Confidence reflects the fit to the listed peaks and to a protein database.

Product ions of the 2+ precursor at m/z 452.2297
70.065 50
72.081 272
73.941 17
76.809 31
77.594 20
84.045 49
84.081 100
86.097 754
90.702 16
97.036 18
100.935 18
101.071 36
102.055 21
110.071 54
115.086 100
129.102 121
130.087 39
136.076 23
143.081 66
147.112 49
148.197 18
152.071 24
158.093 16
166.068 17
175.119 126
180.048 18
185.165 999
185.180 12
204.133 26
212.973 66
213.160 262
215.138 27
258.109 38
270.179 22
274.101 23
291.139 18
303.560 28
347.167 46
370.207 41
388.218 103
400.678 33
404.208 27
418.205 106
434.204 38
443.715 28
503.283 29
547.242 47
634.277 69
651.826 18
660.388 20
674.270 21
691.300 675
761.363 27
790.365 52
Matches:
- LVGSEAGDR: 99%
Explained intensity: 73%
Source protein: Interferon regulatory factor 3 (IRF3, Q4JF28)
Residues: 224-232
Taxon: Bos taurus
Stretches of unproven order: G7-D8
Annotation:
y1	175.119
y3	347.167
y4	418.205
y5	547.242
y6	634.277
y7	691.300
y8	790.365
b2	213.160
b3	270.179
y1-NH3	158.093
y7-NH3	674.270
a2	185.165
prec-NH3++	443.715
internal-EAG	258.109
internal-GSE	274.101
imm V	72.081
imm E-H2O	84.045
imm L/I	86.097
imm E	102.055

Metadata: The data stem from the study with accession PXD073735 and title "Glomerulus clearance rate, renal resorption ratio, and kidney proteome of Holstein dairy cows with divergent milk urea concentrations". The sample was prepared from Bos taurus. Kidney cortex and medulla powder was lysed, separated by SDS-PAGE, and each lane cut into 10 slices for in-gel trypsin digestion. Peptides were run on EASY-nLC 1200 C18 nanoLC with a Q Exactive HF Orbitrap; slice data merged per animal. Experimental condition: strain: German Holstein; material: kidney cortex and medulla; medium: total mixed ration, 15% crude protein. Protease: trypsin. Data were collected on Q Exactive HF.